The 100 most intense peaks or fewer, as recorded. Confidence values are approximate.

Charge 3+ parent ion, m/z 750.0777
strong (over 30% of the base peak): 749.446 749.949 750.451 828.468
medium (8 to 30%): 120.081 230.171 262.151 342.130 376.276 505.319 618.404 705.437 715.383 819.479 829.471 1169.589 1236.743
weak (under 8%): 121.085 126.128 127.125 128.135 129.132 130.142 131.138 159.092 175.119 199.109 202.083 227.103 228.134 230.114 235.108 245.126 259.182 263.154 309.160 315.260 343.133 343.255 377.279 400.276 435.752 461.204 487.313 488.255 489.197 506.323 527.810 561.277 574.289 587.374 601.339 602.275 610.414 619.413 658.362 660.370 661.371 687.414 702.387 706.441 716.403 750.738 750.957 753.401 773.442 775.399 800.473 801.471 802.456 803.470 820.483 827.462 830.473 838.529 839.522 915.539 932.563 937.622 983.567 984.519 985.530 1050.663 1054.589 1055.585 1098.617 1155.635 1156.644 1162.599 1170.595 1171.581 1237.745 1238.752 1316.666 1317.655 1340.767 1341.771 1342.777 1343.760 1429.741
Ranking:
  [TMT6plex]-EELGGLPEDFLNSLEK[TMT6plex] (high, 99%)
Molecular formula: C95[13C]8H164N20[15N]2O33; Precursor error: +3.2 ppm; Matched intensity: 45%; Bond coverage: 12 of 15; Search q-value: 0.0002; Protein match: Thimet oligopeptidase (Thop1, P24155); Location: 194-209; Taxon: Rattus norvegicus
Fragment matches:
120.081,imm. F
121.085,imm. F isotope
126.128,reporter ion
127.125,reporter ion
128.135,reporter ion
129.132,reporter ion
130.142,reporter ion
131.138,reporter ion
199.109,int PE-CO
202.083,int NS
227.103,int PE
228.134,int LN
230.171,whole tag
342.130,int PED
343.133,int PED isotope
376.276,y1
377.279,y1 isotope
487.313,y2-H2O
488.255,b2
489.197,int PEDF
505.319,y2
506.323,y2 isotope
601.339,b3
618.404,y3
619.413,y3 isotope
658.362,b4
705.437,y4
706.441,y4 isotope
715.383,b5
800.473,a6
801.471,a6 isotope
802.456,y5-NH3
819.479,y5
820.483,y5 isotope
828.468,b6
829.471,b6 isotope
830.473,b6 2nd isotope
915.539,y6-NH3
932.563,y6
1169.589,b9
1170.595,b9 isotope
1316.666,b10
1429.741,b11
Probably mixed in: [TMT6plex]-LGPLLDVLADSR/2 at m/z 749.45, with y1 175.119, y2 262.151, b2 400.276, b4 610.414, y6 660.370, y7 775.399, b6 838.529, y10 1098.617, y11 1155.635, b10 1236.743

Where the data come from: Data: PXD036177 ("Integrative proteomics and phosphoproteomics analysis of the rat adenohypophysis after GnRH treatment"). Sample organism: Rattus norvegicus. Conditions of this sample: material: adenohypophysis; multiplexed conditions: negative control and GnRH (gonadorelin) treated. Protein cleavage by trypsin. Note that the data were acquired on Q Exactive HF with HCD fragmentation.